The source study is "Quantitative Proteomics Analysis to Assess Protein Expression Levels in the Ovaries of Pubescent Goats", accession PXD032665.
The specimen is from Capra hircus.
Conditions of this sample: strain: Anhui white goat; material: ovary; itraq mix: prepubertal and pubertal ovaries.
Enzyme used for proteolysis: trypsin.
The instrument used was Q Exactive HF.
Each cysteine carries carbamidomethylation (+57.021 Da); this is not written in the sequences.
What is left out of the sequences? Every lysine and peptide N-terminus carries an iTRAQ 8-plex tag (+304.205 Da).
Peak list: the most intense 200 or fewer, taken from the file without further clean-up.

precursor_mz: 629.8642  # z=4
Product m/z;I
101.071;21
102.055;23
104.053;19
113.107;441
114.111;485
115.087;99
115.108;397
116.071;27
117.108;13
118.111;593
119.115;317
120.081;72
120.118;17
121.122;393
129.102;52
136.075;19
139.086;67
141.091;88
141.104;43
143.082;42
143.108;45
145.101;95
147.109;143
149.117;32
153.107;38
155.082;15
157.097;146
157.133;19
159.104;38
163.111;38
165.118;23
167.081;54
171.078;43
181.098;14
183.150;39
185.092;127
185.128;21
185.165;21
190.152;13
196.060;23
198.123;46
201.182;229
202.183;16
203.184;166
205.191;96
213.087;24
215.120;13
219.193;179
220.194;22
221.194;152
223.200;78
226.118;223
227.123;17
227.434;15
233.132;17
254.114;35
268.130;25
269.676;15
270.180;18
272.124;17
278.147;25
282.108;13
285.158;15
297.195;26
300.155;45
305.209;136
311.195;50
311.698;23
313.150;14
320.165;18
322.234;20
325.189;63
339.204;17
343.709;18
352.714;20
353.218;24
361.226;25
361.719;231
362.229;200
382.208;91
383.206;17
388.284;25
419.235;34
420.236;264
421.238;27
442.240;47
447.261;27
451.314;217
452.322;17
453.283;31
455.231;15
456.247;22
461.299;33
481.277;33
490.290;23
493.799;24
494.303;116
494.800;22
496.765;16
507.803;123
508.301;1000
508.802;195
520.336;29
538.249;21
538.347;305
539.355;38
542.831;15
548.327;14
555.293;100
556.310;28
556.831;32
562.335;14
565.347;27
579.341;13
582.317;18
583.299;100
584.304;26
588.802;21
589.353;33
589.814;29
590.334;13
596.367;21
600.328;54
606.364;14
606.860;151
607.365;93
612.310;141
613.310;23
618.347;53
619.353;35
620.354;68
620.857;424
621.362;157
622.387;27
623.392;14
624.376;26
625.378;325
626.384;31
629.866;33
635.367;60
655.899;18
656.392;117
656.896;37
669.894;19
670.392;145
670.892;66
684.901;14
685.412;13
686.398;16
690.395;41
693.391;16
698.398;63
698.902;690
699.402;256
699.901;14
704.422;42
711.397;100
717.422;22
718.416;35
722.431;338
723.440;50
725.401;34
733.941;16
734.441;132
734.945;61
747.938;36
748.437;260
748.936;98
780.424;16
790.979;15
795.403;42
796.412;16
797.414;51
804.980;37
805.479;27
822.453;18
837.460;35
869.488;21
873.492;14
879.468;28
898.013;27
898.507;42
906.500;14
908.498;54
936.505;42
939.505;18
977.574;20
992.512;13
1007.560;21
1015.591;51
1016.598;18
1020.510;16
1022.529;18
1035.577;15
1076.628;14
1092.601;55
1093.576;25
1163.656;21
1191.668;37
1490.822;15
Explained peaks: 451.314 -> y1 +K, 538.347 -> y2 +S, 269.676 -> y2 2+, 625.378 -> y3 +S, 722.431 -> y4 +P, 361.719 -> y4 2+, 837.460 -> y5 +D, 419.235 -> y5 2+, 908.498 -> y6 +A, 420.236 -> b1 +D, 583.299 -> b2 +Y, 1015.591 -> b3 +K, 508.301 -> b3 2+, 556.831 -> b4 2+ +P, 620.857 -> b5 2+ +Q, 670.392 -> b6 2+ +V, 698.902 -> b7 2+ +G, 748.437 -> b8 2+ +V, 804.980 -> b9 2+ +I, 898.013 -> b11 2+ +AD, 520.336 -> y2-H2O, 607.365 -> y3-H2O, 704.422 -> y4-H2O, 352.714 -> y4-H2O 2+, 690.395 -> b7-NH3 2+, 629.866 -> precursor 4+, 129.102 -> internal-VG-CO, 157.097 -> internal-VG, 157.133 -> internal-IA-CO, 167.081 -> internal-PS-H2O, 185.092 -> internal-PS, 185.128 -> internal-IA, 198.123 -> internal-PQ-CO, 213.087 -> internal-DP, 226.118 -> internal-PQ, 254.114 -> internal-PSS-H2O, 270.180 -> internal-GVI, 272.124 -> internal-PSS, 300.155 -> internal-IAD, 382.208 -> internal-PQVG, 481.277 -> internal-PQVGV, 596.367 -> internal-YK, 101.071 -> Imm-Q, 136.075 -> Imm-Y, 305.209 -> cleaved tag, 113.107 -> tag reporter, 114.111 -> tag reporter, 115.108 -> tag reporter, 117.108 -> tag reporter, 118.111 -> tag reporter, 119.115 -> tag reporter, 120.118 -> tag reporter, 121.122 -> tag reporter, 227.123 -> internal-PQ isotope, 421.238 -> b1 isotope, 452.322 -> y1 isotope, 508.802 -> b3 2+ isotope, 539.355 -> y2 isotope, 584.304 -> b2 isotope, 621.362 -> b5 2+ isotope, 626.384 -> y3 isotope, 670.892 -> b6 2+ isotope, 699.402 -> b7 2+ isotope, 699.901 -> b7 2+ 2nd isotope, 723.440 -> y4 isotope, 748.936 -> b8 2+ isotope, 805.479 -> b9 2+ isotope, 898.507 -> b11 2+ isotope, 1016.598 -> b3 isotope
ID: DYKPQVGVIADPSSK, confident
Elemental formula: C92[13C]21H186N27[15N]3O33; Monoisotopic mass: 2515.4414 Da; Error: -5.4 ppm; Matched intensity: 64%; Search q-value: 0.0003; Precursor neutral mass: 2515.428 Da; Order taken from the database: none